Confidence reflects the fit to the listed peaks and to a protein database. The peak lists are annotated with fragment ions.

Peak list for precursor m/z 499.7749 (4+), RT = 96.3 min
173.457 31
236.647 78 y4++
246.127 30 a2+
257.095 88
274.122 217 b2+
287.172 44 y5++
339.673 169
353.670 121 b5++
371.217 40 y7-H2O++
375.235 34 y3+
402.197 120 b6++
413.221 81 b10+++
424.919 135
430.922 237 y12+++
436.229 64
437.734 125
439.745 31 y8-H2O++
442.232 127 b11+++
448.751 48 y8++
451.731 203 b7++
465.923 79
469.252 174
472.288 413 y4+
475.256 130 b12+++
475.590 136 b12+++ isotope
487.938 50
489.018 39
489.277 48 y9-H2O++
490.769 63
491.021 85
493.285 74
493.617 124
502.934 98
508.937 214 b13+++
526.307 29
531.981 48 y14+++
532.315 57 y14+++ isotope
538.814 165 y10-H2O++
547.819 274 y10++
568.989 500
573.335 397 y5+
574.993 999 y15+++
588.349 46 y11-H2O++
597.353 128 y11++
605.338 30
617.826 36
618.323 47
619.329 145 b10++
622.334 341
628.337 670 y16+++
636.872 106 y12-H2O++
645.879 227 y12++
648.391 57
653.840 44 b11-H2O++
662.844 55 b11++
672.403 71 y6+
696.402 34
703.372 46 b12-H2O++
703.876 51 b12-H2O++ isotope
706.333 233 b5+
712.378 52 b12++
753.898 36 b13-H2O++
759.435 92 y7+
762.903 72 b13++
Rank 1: LC(+57.02)ERFPVVVHSVTPSLR
Certainty: 0.99
Other possibilities: none in contention
Modifications: carbamidomethylation on C2
Monoisotopic mass: 1995.0724 Da
Precursor mass error: -1.0 ppm
From protein: Phosphatidylinositol 4-kinase alpha (Pi4ka, E9Q3L2)
Species: Mus musculus
Residues whose order the peaks leave open: R4-F5, S15-R17

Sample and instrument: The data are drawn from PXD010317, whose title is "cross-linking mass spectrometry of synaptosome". The biological source of the sample is Mus musculus. Sample details: run type: fraction series; strain: C57BL/6; material: hippocampus; extract: synaptosome fraction; treatment: DSSO cross-linking; fraction: SCX fraction 18. Proteins were digested with trypsin. Spectra from LTQ Orbitrap Elite, fragmentation method CID.